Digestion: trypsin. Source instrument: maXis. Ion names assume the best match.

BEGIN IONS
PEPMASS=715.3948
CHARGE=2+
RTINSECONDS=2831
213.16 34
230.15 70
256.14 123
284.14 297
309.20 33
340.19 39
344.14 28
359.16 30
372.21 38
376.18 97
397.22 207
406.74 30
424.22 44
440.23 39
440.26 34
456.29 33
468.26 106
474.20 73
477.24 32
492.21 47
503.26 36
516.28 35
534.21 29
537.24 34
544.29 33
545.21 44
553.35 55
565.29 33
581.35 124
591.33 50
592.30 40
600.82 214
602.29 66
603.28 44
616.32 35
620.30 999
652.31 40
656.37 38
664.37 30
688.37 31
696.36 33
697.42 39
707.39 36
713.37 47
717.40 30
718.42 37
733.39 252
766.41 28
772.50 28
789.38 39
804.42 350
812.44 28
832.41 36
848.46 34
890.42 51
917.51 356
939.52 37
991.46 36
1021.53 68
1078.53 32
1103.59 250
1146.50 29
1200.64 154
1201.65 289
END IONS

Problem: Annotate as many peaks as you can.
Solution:
b2	230.15
internal PW-CO	256.14
internal PW	284.14
b3-H2O	309.20
y3-NH3	359.16
y3	376.18
internal PWL	397.22
internal PWLA	468.26
y10 2+	600.82
y5-H2O	602.29
y5-NH3	603.28
y5	620.30
y6	733.39
y7	804.42
y8	917.51
y9	1103.59
y10	1200.64

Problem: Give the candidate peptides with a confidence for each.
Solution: TKPWLALPFNDK
Probability correct: 0.99

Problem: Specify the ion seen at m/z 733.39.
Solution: The annotation at m/z 733.39 is y6, which stands for the last 6 residues (LPFNDK), charge 1+.

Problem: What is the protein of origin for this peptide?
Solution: Probable nucleoredoxin 1 (At1g60420, O80763), residues 259 to 270 (not unique: other genes encoding it, 3).

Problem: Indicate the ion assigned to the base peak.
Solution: m/z 620.30 = y5; the last 5 residues (PFNDK), charge 1+.